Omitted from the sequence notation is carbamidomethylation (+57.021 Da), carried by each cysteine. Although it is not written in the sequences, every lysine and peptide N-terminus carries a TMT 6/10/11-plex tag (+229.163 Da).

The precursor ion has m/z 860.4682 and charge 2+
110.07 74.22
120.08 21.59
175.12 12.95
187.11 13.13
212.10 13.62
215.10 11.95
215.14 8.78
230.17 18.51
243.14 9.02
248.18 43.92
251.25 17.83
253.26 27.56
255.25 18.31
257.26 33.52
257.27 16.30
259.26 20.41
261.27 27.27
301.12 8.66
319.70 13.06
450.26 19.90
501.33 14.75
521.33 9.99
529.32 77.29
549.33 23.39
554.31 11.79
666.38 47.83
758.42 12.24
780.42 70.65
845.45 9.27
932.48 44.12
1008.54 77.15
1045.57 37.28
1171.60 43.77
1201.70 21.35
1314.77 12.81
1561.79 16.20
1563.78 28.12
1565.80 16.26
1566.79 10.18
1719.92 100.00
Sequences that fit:
* GYVPLYTPFFMR | 90%
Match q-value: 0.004
From protein: serine--tRNA ligase (MGAL_10B017460, A0A8B6DXE5)
Residues: 219-230
Taxon: Mytilus galloprovincialis
Residues the ladder does not order: G1-Y2, P4-M11
Identified fragments:
110.07 74.22 n/a
120.08 21.59 imm F
175.12 12.95 y(1)
187.11 13.13 n/a
212.10 13.62 n/a
215.10 11.95 n/a
215.14 8.78 n/a
230.17 18.51 whole tag
243.14 9.02 n/a
248.18 43.92 n/a
251.25 17.83 n/a
253.26 27.56 n/a
255.25 18.31 n/a
257.26 33.52 n/a
257.27 16.30 n/a
259.26 20.41 n/a
261.27 27.27 n/a
301.12 8.66 n/a
319.70 13.06 n/a
450.26 19.90 b(2)
501.33 14.75 n/a
521.33 9.99 a(3)
529.32 77.29 n/a
549.33 23.39 b(3)
554.31 11.79 n/a
666.38 47.83 n/a
758.42 12.24 n/a
780.42 70.65 n/a
845.45 9.27 n/a
932.48 44.12 n/a
1008.54 77.15 n/a
1045.57 37.28 n/a
1171.60 43.77 y(9)
1201.70 21.35 n/a
1314.77 12.81 n/a
1561.79 16.20 n/a
1563.78 28.12 n/a
1565.80 16.26 n/a
1566.79 10.18 n/a
1719.92 100.00 parent

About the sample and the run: Taxon: Mytilus galloprovincialis. The digestion used trypsin. Mass spectrometer used: LTQ Orbitrap Elite.